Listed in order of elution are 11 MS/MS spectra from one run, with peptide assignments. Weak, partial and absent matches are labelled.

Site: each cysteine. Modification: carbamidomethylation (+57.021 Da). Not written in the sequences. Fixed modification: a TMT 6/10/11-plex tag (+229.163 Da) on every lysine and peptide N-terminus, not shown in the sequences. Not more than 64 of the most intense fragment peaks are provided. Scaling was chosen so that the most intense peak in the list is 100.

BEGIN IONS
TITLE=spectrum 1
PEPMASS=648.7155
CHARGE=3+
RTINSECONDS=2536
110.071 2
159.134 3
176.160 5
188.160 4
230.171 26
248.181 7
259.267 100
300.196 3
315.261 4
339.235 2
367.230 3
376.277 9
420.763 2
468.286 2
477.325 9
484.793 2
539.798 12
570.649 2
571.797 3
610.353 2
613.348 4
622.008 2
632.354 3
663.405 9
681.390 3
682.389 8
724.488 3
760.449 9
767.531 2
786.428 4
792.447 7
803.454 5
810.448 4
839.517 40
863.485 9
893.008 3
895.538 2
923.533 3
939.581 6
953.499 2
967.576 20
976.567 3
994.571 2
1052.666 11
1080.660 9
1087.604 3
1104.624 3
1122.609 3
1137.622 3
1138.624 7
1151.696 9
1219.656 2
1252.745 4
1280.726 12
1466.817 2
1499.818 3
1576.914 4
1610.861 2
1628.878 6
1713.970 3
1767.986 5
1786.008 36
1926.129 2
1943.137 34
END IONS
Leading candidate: HKDQIAEWTK via the M+1 peak
Probability correct: 0.99
Molecular formula: C80[13C]12H146N19[15N]3O23 | Calculated mass: 1942.1245 Da
Interpreted peaks: 110.07 imm(H) | 230.17 cleaved tag | 339.24 a1 | 367.23 b1 | 376.28 y1 | 477.33 y2 | 632.35 b7-NH3^2 | 663.41 y3 | 724.49 b2 | 792.45 y4 | 839.52 b3 | 863.49 y5 | 939.58 a4 | 967.58 b4 | 976.57 y6 | 1052.67 a5 | 1080.66 b5 | 1087.60 y7-NH3 | 1104.62 y7 | 1151.70 b6 | 1219.66 y8 | 1466.82 b8 | 1576.91 y9 | 1943.14 precursor

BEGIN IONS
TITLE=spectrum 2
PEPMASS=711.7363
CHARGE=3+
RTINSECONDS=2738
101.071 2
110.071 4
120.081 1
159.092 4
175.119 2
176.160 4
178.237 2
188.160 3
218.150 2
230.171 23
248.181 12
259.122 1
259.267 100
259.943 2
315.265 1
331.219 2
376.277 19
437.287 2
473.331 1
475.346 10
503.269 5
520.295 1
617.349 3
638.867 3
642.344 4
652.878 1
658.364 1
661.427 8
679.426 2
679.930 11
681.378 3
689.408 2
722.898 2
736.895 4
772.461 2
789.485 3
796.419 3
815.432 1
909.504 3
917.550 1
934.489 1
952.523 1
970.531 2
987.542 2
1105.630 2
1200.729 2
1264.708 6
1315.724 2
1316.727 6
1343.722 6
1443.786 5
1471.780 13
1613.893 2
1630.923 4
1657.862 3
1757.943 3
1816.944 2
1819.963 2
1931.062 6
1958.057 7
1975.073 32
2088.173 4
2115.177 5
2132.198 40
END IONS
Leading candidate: TGDRPGITTSQQWVK via the M+1 peak
Probability correct: 0.99
Molecular formula: C88[13C]8H156N24[15N]2O28 | Calculated mass: 2131.1791 Da
Interpreted peaks: 101.07 imm(Q) | 159.09 imm(W) | 230.17 cleaved tag | 331.22 b1 | 376.28 y1 | 475.35 y2 | 503.27 b3 | 642.34 b4-NH3 | 661.43 y3 | 772.46 y4-NH3 | 789.49 y4 | 796.42 b6-NH3 | 909.50 b7-NH3 | 917.55 y5 | 987.54 y6-NH3 | 1105.63 y7 | 1315.72 a11 | 1316.73 a11 M+1 | 1343.72 b11 | 1443.79 a12 | 1471.78 b12 | 1657.86 b13 | 2132.20 precursor

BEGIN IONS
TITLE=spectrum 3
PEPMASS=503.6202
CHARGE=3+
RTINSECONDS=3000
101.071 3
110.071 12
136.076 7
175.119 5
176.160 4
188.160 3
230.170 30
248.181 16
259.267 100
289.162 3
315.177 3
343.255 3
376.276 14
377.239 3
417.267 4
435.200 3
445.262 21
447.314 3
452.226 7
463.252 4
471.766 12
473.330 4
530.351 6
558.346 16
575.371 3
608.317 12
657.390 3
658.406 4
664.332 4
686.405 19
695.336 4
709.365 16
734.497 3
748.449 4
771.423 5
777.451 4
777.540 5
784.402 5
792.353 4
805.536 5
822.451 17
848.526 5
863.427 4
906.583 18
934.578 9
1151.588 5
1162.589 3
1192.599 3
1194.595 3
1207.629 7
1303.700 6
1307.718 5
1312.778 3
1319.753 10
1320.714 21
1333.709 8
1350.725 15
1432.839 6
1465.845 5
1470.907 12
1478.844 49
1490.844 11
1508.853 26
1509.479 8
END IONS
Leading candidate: GGTIQITGVYGGR via the M+1 peak
Probability correct: 0.99
Molecular formula: C63[13C]4H111N18[15N]O20 | Calculated mass: 1506.8357 Da
Interpreted peaks: 101.07 imm(Q) | 136.08 imm(Y) | 175.12 y1 | 230.17 cleaved tag | 289.16 y3 | 417.27 a3 | 435.20 y4-NH3 | 445.26 b3 | 452.23 y4 | 530.35 a4 | 558.35 b4 | 608.32 y6 | 658.41 a5 | 686.41 b5 | 709.37 y7 | 822.45 y8

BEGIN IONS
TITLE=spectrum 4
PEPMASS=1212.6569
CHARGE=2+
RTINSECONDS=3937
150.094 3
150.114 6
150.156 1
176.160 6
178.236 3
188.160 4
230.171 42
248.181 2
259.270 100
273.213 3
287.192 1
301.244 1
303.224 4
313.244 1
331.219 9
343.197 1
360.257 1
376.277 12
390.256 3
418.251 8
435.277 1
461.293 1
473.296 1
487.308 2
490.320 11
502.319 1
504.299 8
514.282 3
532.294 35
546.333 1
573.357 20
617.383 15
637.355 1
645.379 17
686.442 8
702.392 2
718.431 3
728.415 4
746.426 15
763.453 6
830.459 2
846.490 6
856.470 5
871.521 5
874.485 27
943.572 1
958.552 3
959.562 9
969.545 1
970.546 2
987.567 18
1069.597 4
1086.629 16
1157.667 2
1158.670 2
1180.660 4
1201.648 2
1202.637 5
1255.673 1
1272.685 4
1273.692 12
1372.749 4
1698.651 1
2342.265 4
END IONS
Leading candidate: TSNITQLVADQSGQIM(ox)NK via the M+2 peak
Probability correct: 0.98
Molecular formula: C96[13C]8H178N26[15N]2O35S | Calculated mass: 2421.2939 Da
Interpreted peaks: 230.17 cleaved tag | 303.22 a1 | 331.22 b1 | 343.20 ITQ internal | 376.28 y1 | 390.26 a2 | 418.25 b2 | 473.30 y2-NH3 | 490.32 y2 | 504.30 a3 | 514.28 b3-H2O | 532.29 b3 | 573.36 y3-CH4SO | 617.38 a4 | 637.36 y3 | 645.38 b4 | 686.44 y4-CH4SO | 718.43 a5 | 728.42 b5-H2O | 746.43 b5 | 846.49 a6 | 856.47 b6-H2O | 871.52 y6-CH4SO | 874.49 b6 | 958.55 y7-CH4SO | 959.56 y7-CH4SO M+1 | 970.55 b7-NH3 | 987.57 b7 | 1086.63 b8 | 1157.67 b9 | 1158.67 b9 M+1 | 1201.65 y9-CH4SO | 1255.67 b10-NH3 | 1272.69 y10-CH4SO | 1273.69 y10-CH4SO M+1

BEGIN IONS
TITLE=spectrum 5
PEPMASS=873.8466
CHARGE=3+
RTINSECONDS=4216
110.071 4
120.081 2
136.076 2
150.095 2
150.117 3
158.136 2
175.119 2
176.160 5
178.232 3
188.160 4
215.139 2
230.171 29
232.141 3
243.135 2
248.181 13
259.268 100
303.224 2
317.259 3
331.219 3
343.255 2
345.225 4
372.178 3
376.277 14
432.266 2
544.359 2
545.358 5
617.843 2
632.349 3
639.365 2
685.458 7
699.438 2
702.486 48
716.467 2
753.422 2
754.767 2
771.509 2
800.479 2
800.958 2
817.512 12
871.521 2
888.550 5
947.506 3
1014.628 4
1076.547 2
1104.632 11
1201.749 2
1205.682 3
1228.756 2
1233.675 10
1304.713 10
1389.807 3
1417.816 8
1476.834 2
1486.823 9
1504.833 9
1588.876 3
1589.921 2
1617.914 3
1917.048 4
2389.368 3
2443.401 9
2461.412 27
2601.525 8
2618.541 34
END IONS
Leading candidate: TTAEKDEALSLIAN(deam)GLRK via the M+1 peak
Probability correct: 0.90
Molecular formula: C106[13C]12H203N26[15N]3O36 | Calculated mass: 2617.5259 Da
Interpreted peaks: 230.17 cleaved tag | 303.22 a1 | 331.22 b1 | 376.28 y1 | 432.27 b2 | 632.35 b4 | 685.46 y4-NH3 | 702.49 y4 | 800.48 y5-NH3 | 817.51 y5 | 871.52 y6-NH3 | 888.55 y6 | 1104.63 b6 | 1201.75 y9 | 1205.68 a7 | 1233.68 b7 | 1304.71 b8 | 1476.83 a10 | 1486.82 b10-H2O | 1504.83 b10 | 1589.92 a11 | 1617.91 b11 | 1917.05 b14 | 2618.54 precursor

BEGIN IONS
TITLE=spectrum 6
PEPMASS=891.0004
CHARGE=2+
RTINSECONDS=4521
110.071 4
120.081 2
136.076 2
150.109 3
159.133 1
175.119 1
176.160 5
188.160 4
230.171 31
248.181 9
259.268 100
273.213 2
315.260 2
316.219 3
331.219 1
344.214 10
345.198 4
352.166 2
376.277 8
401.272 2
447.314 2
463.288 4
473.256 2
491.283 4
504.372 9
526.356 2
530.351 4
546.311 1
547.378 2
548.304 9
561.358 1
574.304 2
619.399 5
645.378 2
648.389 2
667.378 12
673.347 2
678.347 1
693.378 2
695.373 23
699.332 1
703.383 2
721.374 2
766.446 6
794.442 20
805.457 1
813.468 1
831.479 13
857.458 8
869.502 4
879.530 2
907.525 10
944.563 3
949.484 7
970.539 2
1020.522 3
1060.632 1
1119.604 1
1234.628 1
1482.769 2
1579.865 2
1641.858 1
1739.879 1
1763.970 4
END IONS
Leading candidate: N(deam)QTFLDAISNAK
Probability correct: 0.65
Other candidates: NQ(deam)TFLDAISNAK (0.25)
Interpreted peaks, taking the likeliest candidate: 120.08 imm(F) | 230.17 cleaved tag | 345.20 b1 | 376.28 y1 | 447.31 y2 | 473.26 b2 | 546.31 a3 | 561.36 y3 | 574.30 b3 | 648.39 y4 | 693.38 a4 | 721.37 b4 | 949.48 b6 | 1020.52 b7 | 1060.63 y8

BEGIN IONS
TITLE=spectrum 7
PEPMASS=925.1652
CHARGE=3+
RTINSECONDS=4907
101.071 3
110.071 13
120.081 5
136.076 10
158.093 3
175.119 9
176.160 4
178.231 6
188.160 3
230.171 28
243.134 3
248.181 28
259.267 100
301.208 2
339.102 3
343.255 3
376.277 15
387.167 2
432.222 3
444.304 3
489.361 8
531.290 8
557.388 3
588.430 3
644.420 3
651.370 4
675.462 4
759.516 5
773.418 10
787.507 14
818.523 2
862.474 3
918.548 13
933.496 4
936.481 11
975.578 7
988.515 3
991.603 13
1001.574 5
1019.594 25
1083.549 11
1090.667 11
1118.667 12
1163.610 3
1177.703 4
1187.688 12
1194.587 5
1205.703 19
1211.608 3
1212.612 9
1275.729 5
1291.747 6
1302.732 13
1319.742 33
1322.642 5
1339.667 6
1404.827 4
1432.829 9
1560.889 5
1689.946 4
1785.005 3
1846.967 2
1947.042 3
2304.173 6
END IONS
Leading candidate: AKEMTVSNIQQFYLEVQER via the M+2 peak
Probability correct: 0.99
Molecular formula: C117[13C]8H201N29[15N]2O37S | Calculated mass: 2770.4729 Da
Interpreted peaks: 101.07 imm(Q) | 120.08 imm(F) | 136.08 imm(Y) | 158.09 y1-NH3 | 175.12 y1 | 230.17 cleaved tag | 243.13 LE internal | 301.21 b1 | 432.22 y3 | 531.29 y4 | 651.37 b8-H2O^2 | 759.52 a3 | 773.42 y6 | 787.51 b3 | 918.55 b4 | 936.48 y7 | 991.60 a5 | 1019.59 b5 | 1083.55 y8 | 1090.67 a6 | 1118.67 b6 | 1177.70 a7 | 1187.69 b7-H2O | 1194.59 y9-NH3 | 1205.70 b7 | 1211.61 y9 | 1212.61 y9 M+1 | 1291.75 a8 | 1319.74 b8 | 1322.64 y10-NH3 | 1339.67 y10 | 1404.83 a9 | 1432.83 b9 | 1560.89 b10

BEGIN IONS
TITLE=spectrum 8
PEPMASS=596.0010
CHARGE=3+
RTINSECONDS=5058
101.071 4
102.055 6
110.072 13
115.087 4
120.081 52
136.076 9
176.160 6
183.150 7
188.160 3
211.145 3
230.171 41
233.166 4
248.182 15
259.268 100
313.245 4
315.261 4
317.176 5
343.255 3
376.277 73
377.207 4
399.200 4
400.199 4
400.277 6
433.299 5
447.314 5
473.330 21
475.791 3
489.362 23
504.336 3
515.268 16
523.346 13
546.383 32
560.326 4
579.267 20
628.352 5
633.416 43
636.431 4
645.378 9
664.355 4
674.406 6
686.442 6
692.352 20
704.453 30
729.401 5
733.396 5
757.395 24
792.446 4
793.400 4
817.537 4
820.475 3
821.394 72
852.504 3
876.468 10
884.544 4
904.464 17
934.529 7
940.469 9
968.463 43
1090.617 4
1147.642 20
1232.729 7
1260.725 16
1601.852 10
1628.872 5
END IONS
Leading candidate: M(ox)SDLEFLASGLK via the M+1 peak
Probability correct: 0.99
Molecular formula: C74[13C]8H135N15[15N]2O24S | Calculated mass: 1783.9796 Da
Interpreted peaks: 102.06 imm(E) | 120.08 imm(F) | 230.17 cleaved tag | 376.28 y1 | 377.21 b1 | 489.36 y2 | 515.27 b3-CH4SO | 546.38 y3 | 579.27 b3 | 628.35 b4-CH4SO | 633.42 y4 | 664.36 a4 | 686.44 y5-H2O | 692.35 b4 | 704.45 y5 | 757.40 b5-CH4SO | 793.40 a5 | 817.54 y6 | 821.39 b5 | 904.46 b6-CH4SO | 940.47 a6 | 968.46 b6

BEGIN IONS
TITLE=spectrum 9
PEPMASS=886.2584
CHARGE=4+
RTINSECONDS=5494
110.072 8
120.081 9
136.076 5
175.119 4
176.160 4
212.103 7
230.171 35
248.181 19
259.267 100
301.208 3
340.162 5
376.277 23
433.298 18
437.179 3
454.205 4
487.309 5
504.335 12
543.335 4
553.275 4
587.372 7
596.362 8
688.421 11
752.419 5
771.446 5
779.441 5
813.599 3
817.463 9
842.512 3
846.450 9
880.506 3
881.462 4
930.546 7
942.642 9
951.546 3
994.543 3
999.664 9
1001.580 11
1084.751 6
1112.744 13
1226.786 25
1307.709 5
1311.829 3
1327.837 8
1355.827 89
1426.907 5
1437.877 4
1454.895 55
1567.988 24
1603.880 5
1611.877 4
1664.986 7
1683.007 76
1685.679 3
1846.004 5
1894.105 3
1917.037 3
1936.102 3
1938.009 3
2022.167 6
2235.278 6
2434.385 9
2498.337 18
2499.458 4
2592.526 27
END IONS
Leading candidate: KIIEGLNEVIDPNQNVQIALETM(ox)AGK via the M+1 peak
Probability correct: 0.80
Other candidates: KIIEGLNEVIDPNQNVQ(deam)IALETM(ox)AGK (0.15)
Interpreted peaks, taking the likeliest candidate: 212.10 PN internal | 230.17 cleaved tag | 340.16 PNQ internal | 376.28 y1 | 433.30 y2 | 454.21 PNQN internal | 487.31 y3-NH3 | 504.34 y3 | 553.28 PNQNV internal | 587.37 y4-CH4SO | 688.42 y5-CH4SO | 752.42 y5 | 813.60 b3 | 817.46 y6-CH4SO | 881.46 y6 | 930.55 y7-CH4SO | 942.64 b4 | 994.54 y7 | 999.66 b5 | 1001.58 y8-CH4SO | 1084.75 a6 | 1112.74 b6 | 1226.79 b7 | 1327.84 a8 | 1355.83 b8 | 1426.91 a9 | 1437.88 b9-NH3 | 1454.90 b9 | 1567.99 b10 | 1664.99 b11-H2O | 1683.01 b11 | 1894.11 b13 | 2022.17 b14 | 2235.28 b16

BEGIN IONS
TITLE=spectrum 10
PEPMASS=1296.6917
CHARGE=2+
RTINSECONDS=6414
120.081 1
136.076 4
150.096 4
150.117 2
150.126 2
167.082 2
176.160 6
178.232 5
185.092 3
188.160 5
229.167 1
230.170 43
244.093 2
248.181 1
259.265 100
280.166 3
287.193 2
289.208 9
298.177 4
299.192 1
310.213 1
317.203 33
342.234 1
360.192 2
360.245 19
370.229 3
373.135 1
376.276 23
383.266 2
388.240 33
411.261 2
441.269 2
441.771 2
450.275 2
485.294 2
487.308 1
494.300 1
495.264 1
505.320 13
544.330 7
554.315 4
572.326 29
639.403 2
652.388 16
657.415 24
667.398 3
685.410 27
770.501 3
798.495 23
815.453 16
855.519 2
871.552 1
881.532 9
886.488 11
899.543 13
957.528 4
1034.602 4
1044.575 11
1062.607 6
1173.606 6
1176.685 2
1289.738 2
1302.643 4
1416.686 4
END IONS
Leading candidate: SAPSILTYLNEESAAYFEK via the M+1 peak
Probability correct: 0.99
Molecular formula: C113[13C]8H185N23[15N]2O37 | Calculated mass: 2590.3572 Da
Interpreted peaks: 120.08 imm(F) | 136.08 imm(Y) | 167.08 PS-H2O internal | 185.09 PS internal | 230.17 cleaved tag | 244.09 NE internal | 280.17 PSI-H2O internal | 289.21 a1 | 298.18 PSI internal | 317.20 b1 | 360.25 a2 | 370.23 b2-H2O | 373.14 NEE internal | 376.28 y1 | 388.24 b2 | 411.26 PSIL internal | 485.29 b3 | 487.31 y2-H2O | 505.32 y2 | 544.33 a4 | 554.32 b4-H2O | 572.33 b4 | 652.39 y3 | 657.42 a5 | 667.40 b5-H2O | 685.41 b5 | 770.50 a6 | 798.50 b6 | 815.45 y4 | 871.55 a7 | 881.53 b7-H2O | 886.49 y5 | 899.54 b7 | 957.53 y6 | 1062.61 b8 | 1173.61 y8 | 1289.74 b10 | 1302.64 y9 | 1416.69 y10

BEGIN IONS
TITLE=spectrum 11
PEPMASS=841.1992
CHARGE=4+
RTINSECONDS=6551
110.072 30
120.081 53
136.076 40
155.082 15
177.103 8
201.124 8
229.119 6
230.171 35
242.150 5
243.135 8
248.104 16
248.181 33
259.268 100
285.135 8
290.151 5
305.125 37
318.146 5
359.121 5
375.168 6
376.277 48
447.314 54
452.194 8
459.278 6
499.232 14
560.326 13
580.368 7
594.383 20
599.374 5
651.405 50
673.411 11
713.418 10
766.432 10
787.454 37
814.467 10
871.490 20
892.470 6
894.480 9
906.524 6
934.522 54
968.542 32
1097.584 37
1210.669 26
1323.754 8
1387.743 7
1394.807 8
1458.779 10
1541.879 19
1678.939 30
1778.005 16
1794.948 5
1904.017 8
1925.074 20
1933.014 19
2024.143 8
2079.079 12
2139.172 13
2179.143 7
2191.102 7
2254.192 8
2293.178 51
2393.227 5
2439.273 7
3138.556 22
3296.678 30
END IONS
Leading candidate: TQTLNFYIINDELHFVDVPGYGFAK via the M+2 peak
Probability correct: 0.98
Molecular formula: C153[13C]8H237N33[15N]2O43 | Calculated mass: 3358.7644 Da
Interpreted peaks: 110.07 imm(H) | 120.08 imm(F) | 136.08 imm(Y) | 155.08 PG internal | 230.17 cleaved tag | 243.14 EL internal | 285.14 HF internal | 318.15 PGY internal | 359.12 NDE internal | 375.17 PGYG internal | 376.28 y1 | 447.31 y2 | 459.28 b2 | 499.23 HFVD internal | 560.33 b3 | 594.38 y3 | 651.41 y4 | 673.41 b4 | 787.45 b5 | 814.47 y5 | 871.49 y6 | 906.52 a6 | 934.52 b6 | 968.54 y7 | 1097.58 b7 | 1210.67 b8 | 1323.75 b9 | 1794.95 b13 | 2079.08 b15 | 2293.18 b17

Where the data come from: The sample originates from Bacillus subtilis PY79. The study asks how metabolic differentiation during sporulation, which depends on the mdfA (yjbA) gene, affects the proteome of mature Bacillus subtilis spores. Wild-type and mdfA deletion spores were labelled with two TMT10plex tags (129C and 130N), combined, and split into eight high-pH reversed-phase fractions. Recorded for this sample: strain: PY79; material: mature spores; extract: high pH reversed-phase peptide fraction; fraction: 5. enzyme=trypsin. What were the spectra measured on? Orbitrap Fusion.